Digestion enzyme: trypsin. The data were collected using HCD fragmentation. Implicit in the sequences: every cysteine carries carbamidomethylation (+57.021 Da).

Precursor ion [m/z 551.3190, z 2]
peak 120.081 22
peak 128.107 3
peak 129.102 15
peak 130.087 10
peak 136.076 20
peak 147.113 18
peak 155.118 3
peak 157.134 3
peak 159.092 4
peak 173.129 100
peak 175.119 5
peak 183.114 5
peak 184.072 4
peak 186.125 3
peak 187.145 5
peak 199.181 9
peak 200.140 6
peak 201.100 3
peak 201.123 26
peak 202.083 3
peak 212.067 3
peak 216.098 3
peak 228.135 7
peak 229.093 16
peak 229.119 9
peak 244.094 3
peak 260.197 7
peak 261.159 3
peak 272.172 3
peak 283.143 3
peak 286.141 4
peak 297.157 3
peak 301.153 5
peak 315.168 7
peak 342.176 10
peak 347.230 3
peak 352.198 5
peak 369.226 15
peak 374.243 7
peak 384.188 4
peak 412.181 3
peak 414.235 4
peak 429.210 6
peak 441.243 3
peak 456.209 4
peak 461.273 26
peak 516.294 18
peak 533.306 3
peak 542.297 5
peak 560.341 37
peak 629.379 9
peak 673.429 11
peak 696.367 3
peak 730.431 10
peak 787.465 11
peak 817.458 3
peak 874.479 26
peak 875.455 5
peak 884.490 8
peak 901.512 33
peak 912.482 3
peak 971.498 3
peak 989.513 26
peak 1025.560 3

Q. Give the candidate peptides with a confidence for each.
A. SINNIVSNLK, 0.99

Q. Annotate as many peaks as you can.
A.
a2 173.129
y5 560.341
y8 901.512
y4 461.273
b2 201.123
y1 147.113
NN internal 229.093
y1-H2O 129.102
y6 673.429
y7 787.465
INN internal 342.176
y1-NH3 130.087
y8-NH3 884.490
y2 260.197
b3 315.168
y3 374.243
IN internal 228.135
IN-CO internal 200.140
b4 429.210
VSN internal 301.153
b2-H2O 183.114
b5 542.297
SN-H2O internal 184.072
NIVS internal 414.235
b3-H2O 297.157
SN internal 202.083
NNIV internal 441.243
b4-NH3 412.181
VSN-H2O internal 283.143
NN-CO internal 201.100
Likely also present: IDGSTIFPPR (2+), giving y1 175.119, b2 229.119, y2 272.172, b3 286.141, y3 369.226, y4 516.294, y5 629.379, y6 730.431, y7 817.458, y8 874.479, y9 989.513